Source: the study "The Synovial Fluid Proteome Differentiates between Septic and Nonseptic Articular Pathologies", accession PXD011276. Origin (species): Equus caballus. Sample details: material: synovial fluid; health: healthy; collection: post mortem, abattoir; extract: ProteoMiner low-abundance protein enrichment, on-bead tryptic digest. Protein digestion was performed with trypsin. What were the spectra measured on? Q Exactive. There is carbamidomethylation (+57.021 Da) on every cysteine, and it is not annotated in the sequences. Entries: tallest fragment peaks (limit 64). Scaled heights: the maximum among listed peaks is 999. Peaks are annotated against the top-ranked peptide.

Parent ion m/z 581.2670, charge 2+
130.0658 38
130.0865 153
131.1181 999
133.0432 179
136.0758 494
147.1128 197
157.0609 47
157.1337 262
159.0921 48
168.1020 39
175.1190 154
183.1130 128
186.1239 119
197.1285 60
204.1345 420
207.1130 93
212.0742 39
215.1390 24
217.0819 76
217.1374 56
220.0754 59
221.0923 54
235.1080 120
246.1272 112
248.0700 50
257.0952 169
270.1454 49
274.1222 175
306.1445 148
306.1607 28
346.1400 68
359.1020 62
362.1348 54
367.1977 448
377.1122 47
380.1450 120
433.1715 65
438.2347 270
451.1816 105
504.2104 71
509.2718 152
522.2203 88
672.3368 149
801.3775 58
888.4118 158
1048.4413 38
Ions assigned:
  136.0758 immonium Y
  367.1977 y3
  204.1345 y2
  438.2347 y4
  147.1128 y1
  133.0432 immonium C(cam)
  274.1222 b2
  888.4118 y8
  130.0865 y1-NH3
  509.2718 y5
  672.3368 y6
  306.1445 YAA internal
  235.1080 YA internal
  380.1450 SQ[Deamidated]Y internal
  186.1239 y2-H2O
  246.1272 a2
  451.1816 SQ[Deamidated]YA internal
  207.1130 YA-CO internal
  217.0819 SQ[Deamidated] internal
  359.1020 CSQ[Deamidated]-H2O internal
  220.0754 CS-CO internal
  801.3775 y7
  362.1348 SQ[Deamidated]Y-H2O internal
  221.0923 YG internal
  248.0700 CS internal
  377.1122 CSQ[Deamidated] internal
  1048.4413 y9
Rank 1: LCSQ[Deamidated]YAAYGK [favoured, 80%]; or ICSQ[Deamidated]YAAYGK [outside chance, 20%]
Mass alone cannot separate the I and L versions.